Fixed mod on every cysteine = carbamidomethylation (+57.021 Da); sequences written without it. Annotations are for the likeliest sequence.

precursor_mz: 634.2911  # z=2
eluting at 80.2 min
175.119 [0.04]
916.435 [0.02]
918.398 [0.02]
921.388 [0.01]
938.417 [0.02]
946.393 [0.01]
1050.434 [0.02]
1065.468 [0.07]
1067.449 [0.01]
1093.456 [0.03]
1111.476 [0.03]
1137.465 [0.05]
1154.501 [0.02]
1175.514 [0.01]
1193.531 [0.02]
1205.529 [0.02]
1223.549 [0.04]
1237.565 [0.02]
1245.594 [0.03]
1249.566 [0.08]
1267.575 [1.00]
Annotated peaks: 175.119 = y1; 916.435 = y7; 1067.449 = y8; 1154.501 = y9; 946.393 = b8; 1093.456 = b9; 1050.434 = y8-17; 1137.465 = y9-17; 918.398 = a8; 1065.468 = a9; 1267.575 = precursor
Candidate: ISEQFTSMFR with a sodium ion in place of a proton (+21.982 Da) (unlocalised)
How sure: 0.40
Next best: another sequence or form, 0.60

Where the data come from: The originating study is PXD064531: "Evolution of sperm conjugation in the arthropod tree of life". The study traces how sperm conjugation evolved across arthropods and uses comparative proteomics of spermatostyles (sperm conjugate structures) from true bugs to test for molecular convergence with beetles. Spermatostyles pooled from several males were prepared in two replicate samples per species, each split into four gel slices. Recorded for this sample: organism: Cuerna striata; material: spermatostyles (pooled from several males); extract: SDS-PAGE gel slice, in-gel tryptic digest; fraction: gel slice 3. Digestion protease: trypsin. Mass spectrometer: Orbitrap Fusion Lumos.